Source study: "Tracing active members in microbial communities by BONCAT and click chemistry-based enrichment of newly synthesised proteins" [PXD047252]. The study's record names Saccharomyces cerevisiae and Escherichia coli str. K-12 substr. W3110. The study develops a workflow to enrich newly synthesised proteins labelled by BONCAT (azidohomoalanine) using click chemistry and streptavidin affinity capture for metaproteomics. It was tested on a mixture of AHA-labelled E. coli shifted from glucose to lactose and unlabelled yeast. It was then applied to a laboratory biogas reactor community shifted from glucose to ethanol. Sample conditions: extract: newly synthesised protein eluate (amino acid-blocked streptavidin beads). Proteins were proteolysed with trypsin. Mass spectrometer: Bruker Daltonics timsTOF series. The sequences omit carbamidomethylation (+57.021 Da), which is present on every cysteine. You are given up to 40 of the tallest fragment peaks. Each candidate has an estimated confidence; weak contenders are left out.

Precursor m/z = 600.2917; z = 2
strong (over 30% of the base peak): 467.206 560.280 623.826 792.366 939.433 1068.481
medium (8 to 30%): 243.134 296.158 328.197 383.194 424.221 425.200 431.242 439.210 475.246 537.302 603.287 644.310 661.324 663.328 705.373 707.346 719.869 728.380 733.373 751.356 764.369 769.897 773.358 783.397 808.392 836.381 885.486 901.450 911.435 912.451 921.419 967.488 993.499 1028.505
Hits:
* MTPHPVEFEL, 0.99
Mass error: -0.3 ppm | Measured neutral mass: 1198.569 Da | Cleavage: one end was not made by the enzyme
Marked peaks: 243.134 is y(2)-H2O+ | 431.242 is int(PHPV) | 439.210 is a(4)+ | 467.206 is b(4)+ | 475.246 is y(8)-H2O++ | 560.280 is int(PHPVE) | 663.328 is b(6)+ | 707.346 is int(PHPVEF) | 733.373 is y(6)+ | 764.369 is a(7)+ | 792.366 is b(7)+ | 921.419 is b(8)-H2O+ | 939.433 is b(8)+ | 967.488 is y(8)+ | 1068.481 is b(9)+